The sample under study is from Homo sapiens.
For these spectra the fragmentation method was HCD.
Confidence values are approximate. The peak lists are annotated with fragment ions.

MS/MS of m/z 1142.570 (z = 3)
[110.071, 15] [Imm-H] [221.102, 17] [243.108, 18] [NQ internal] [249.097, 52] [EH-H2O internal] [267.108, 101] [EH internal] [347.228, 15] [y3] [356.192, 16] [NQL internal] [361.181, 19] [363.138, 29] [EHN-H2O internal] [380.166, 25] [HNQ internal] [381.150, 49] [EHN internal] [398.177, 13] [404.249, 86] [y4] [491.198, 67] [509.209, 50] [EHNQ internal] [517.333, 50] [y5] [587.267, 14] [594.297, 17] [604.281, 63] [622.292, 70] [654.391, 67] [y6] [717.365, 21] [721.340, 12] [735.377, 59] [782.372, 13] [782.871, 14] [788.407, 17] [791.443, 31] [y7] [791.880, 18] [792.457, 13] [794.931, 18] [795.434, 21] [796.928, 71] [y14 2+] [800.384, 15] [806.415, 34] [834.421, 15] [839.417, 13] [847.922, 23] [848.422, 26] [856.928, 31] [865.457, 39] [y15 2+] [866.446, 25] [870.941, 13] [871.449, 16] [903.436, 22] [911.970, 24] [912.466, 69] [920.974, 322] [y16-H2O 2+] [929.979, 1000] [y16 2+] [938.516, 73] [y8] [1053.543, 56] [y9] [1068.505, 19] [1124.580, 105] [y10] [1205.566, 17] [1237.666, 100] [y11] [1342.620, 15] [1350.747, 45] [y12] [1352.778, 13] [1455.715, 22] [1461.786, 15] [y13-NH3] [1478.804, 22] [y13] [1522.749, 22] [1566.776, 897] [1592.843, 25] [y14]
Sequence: [Acetyl]-FLNTTFLLMGC[Carbamidomethyl]AREHNQLLADFHHIGSIK
ID confidence: 0.90
Modifications: acetylation on the N-terminus and carbamidomethylation on C11; Monoisotopic mass: 3424.7173 Da; From protein: Ly6/PLAUR domain-containing protein 4 (LYPD4, Q6UWN0); Taxon: Homo sapiens; Precursor neutral mass: 3424.688 Da